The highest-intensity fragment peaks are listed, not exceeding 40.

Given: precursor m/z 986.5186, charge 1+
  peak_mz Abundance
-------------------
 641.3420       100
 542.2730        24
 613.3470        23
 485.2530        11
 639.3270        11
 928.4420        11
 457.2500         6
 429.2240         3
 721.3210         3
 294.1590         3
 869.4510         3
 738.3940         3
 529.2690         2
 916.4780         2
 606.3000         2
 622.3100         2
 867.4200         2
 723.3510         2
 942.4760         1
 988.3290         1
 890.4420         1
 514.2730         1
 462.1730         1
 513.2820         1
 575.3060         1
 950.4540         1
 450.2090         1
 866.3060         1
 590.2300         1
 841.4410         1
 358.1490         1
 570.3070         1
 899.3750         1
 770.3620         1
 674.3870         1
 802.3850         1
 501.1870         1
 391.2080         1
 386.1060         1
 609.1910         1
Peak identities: 641.3420 = b6, 542.2730 = b5, 613.3470 = a6, 485.2530 = b4, 639.3270 = y6, 457.2500 = a4, 294.1590 = internal-HGV, 869.4510 = b8, 738.3940 = b7, 514.2730 = a5, 841.4410 = a8, 358.1490 = internal-YHG, 802.3850 = y7, 391.2080 = internal-HGVP
Top candidate: AIYHGVPMV
Assignment confidence: 99%
Formula: C46H71N11O11S
Theoretical neutral mass: 985.5055 Da
Mass error: +5.9 ppm
Backbone bonds with an ion: 7 of 8
Neutral mass: 985.511 Da

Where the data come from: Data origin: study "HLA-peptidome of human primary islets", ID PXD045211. Sample origin: Homo sapiens. Recorded for this sample: material: pancreatic islets; clinical group: non-diabetic donor; treatment: none (untreated); extract: HLA class I-bound peptides (W6/32 immunoprecipitation). Digestion: none; peptides measured without protease treatment. The mass spectrometer used for acquisition was timsTOF SCP.